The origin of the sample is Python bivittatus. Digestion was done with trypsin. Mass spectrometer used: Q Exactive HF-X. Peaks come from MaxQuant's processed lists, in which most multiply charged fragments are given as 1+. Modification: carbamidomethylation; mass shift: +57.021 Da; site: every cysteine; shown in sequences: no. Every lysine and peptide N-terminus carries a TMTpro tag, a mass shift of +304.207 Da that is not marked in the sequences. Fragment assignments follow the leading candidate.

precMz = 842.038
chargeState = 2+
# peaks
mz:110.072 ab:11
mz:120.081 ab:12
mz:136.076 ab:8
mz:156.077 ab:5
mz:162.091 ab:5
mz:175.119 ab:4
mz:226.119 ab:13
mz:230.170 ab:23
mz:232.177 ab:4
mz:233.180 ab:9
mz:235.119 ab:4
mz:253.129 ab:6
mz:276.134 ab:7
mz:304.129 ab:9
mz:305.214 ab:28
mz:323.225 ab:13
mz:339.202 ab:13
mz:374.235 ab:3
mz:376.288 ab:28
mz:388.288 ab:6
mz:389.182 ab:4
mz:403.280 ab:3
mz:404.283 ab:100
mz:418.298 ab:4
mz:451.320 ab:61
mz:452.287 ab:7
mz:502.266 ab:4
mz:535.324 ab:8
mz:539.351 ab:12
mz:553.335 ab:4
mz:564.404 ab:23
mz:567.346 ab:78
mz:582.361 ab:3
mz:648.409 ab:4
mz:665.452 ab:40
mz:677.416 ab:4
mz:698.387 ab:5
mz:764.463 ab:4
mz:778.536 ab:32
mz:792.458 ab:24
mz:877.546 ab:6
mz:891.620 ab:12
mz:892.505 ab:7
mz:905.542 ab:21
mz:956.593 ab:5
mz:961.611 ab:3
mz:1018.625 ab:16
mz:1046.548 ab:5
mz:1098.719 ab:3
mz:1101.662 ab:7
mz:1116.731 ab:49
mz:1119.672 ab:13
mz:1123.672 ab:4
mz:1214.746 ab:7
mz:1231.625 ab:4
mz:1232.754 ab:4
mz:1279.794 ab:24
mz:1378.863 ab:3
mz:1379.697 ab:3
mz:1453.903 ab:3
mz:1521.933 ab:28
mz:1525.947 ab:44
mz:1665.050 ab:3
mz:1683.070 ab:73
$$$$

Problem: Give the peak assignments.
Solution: y1+ = 451.320; y2+ = 564.404; y3+ = 665.452; y4+ = 778.536; y5+ = 891.620; y7+ = 1116.731; y8+ = 1279.794; b1+ = 404.283; b2+ = 567.346; b4+ = 792.458; b5+ = 905.542; b6+ = 1018.625; b7+ = 1119.672; b8+ = 1232.754; y7-H2O+ = 1098.719; b7-H2O+ = 1101.662; b8-H2O+ = 1214.746; a1+ = 376.288; a2+ = 539.351; a4+ = 764.463; a5+ = 877.546; prec+ = 1683.070; PQ internal = 226.119; PQI internal = 339.202; YPQ internal = 389.182; PQIL internal = 452.287; YPQI internal = 502.266; PQILT internal = 553.335; Imm-Y = 136.076; cleaved tag = 305.214

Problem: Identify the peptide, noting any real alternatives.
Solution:
  VYPQILTIK (secure)

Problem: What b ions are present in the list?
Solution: b1, b2, b4, b5, b6, b7 and b8.